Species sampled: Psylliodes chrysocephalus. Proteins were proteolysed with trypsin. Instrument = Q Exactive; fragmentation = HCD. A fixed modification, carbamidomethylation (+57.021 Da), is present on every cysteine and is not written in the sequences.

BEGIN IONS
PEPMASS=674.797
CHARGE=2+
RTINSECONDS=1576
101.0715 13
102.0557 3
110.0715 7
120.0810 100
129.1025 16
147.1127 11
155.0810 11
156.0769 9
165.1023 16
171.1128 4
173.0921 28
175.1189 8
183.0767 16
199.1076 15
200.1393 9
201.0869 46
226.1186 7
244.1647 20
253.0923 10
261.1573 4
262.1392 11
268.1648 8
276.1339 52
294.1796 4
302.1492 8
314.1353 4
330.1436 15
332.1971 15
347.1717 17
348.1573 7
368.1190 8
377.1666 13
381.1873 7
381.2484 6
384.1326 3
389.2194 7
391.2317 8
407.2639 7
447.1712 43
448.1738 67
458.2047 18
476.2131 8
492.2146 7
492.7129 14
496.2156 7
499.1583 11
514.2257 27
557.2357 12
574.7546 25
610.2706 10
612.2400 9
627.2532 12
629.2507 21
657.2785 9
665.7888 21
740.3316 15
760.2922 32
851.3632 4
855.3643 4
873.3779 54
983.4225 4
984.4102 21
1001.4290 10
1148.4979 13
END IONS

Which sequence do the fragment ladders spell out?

In neutral form, the 2+ precursor at m/z 674.797 has a mass of 1347.579 Da.

y ions, from the C-terminus, starting at water plus a proton (19.018):
y2 262.1392: +243.1214 = a gap consistent with D + K, or R + S
y3 377.1666: +115.0274 = D
y4 514.2257: +137.0591 = H
y5 629.2507: +115.0250 = D
y6 760.2922: +131.0415 = M
y7 873.3779: +113.0857 = L/I
y8 1001.4290: +128.0511 = Q
y9 1148.4979: +147.0689 = F
Subtract the last y ion from the whole peptide (MH+): 200.09 = a gap consistent with A + E

We read the b series from the N-terminus, starting from a proton (1.007):
b2 201.0869: +200.0796 = a gap consistent with A + E
b3 348.1573: +147.0704 = F
b4 476.2131: +128.0558 = Q

These steps get as far as [200.0796 Da]FQLMDHD[243.1214 Da], leaving the gaps open. L = Leu or Ile.

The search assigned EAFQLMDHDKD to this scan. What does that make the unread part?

200.0796 = EA (calculated 200.080)
243.1214 = KD (calculated 243.122)
Whole peptide: calculated 1347.577 Da, measured 1347.579.

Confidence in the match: very high
Matched peaks: 262.1392 = y2, 377.1666 = y3, 514.2257 = y4, 629.2507 = y5, 760.2922 = y6, 873.3779 = y7, 1001.4290 = y8, 1148.4979 = y9, 574.7546 = y9^2, 610.2706 = y10^2, 201.0869 = b2, 348.1573 = b3, 476.2131 = b4, 496.2156 = y4-H2O, 855.3643 = y7-H2O, 983.4225 = y8-H2O, 984.4102 = y8-NH3, 492.2146 = y8-H2O^2, 492.7129 = y8-NH3^2, 183.0767 = b2-H2O, 330.1436 = b3-H2O, 458.2047 = b4-H2O, 102.0557 = a1, 173.0921 = a2, 665.7888 = precursor-H2O^2, 253.0923 = internal DH, 276.1339 = internal FQ, 347.1717 = internal AFQ, 368.1190 = internal DHD, 381.1873 = internal HDK, 384.1326 = internal MDH, 389.2194 = internal FQL, 499.1583 = internal MDHD, 101.0715 = imm. Q, 110.0715 = imm. H, 120.0810 = imm. F